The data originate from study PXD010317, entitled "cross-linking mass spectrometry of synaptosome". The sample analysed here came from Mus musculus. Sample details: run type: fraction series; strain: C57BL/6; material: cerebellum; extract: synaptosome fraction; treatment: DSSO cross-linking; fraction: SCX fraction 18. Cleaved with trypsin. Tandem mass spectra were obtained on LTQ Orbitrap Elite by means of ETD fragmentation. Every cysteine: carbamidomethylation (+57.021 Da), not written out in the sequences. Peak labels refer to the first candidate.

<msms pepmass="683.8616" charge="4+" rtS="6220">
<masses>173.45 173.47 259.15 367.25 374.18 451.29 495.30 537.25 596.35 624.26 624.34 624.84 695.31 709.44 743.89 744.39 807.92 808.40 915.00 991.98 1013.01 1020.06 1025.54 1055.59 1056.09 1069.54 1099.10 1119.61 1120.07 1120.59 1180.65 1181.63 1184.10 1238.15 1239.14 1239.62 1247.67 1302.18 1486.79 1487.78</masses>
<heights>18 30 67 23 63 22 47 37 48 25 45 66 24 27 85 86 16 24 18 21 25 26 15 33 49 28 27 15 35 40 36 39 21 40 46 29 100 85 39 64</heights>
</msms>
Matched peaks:
z2: 259.15
z3: 374.18
z4: 537.25
z5: 624.26
z6: 695.31
z14: 1486.79
z14++: 743.89
z15++: 807.92
z18++: 1013.01
z19++: 1069.54
z20++: 1120.07
z21++: 1184.10
c3: 367.25
c4: 495.30
c5: 596.35
c6: 709.44
c9: 1119.61
c10: 1247.67
c10++: 624.34
c16++: 915.00
c18++: 1020.06
c19++: 1055.59
c20++: 1099.10
c21++: 1180.65
c22++: 1238.15
c23++: 1302.18
z14+H: 1487.78
c10++ isotope: 624.84
z14++ isotope: 744.39
c19++ isotope: 1056.09
Best hit: LVHQTILCHQNPVTGLLPASYDQK (confidence 99%)
Elemental formula: C121H194N34O36S
Precursor error: +2.1 ppm
Intensity explained: 82%
Bonds covered: 13 of 23
Protein match: Phosphorylase b kinase regulatory subunit alpha, skeletal muscle isoform (Phka1, P18826)
Measured neutral mass: 2731.417 Da